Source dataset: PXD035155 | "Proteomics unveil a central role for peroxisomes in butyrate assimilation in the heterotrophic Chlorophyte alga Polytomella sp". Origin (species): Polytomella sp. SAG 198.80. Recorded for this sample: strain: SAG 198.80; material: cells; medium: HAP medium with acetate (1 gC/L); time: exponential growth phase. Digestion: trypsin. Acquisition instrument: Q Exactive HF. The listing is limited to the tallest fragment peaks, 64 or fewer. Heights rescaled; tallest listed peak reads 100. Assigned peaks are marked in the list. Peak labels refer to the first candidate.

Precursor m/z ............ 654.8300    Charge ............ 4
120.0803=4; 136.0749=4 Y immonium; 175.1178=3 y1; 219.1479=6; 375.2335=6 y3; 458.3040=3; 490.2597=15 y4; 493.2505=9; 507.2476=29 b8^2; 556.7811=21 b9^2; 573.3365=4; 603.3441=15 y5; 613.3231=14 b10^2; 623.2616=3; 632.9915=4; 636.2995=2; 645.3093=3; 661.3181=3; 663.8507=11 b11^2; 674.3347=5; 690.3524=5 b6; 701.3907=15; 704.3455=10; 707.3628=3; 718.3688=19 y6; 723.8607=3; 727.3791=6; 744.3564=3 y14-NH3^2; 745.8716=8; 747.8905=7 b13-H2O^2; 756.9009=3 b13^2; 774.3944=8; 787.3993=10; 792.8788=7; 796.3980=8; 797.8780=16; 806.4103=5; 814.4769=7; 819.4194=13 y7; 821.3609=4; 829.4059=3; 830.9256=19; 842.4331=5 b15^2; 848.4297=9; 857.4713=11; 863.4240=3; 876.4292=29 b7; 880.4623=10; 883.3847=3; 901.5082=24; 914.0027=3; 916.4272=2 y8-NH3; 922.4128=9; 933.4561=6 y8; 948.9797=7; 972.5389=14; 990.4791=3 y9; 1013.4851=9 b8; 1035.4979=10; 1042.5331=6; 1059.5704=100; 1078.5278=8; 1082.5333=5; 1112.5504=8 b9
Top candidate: RYEALGWHVLTVSNGNTDIDSIR
Confidence: confident
Elemental formula: C114H178N34O37
Share of listed intensity explained: 37%
Neutral mass: 2615.291 Da
Residues whose order the peaks leave open: R1-G6, V12-S13, S21-I22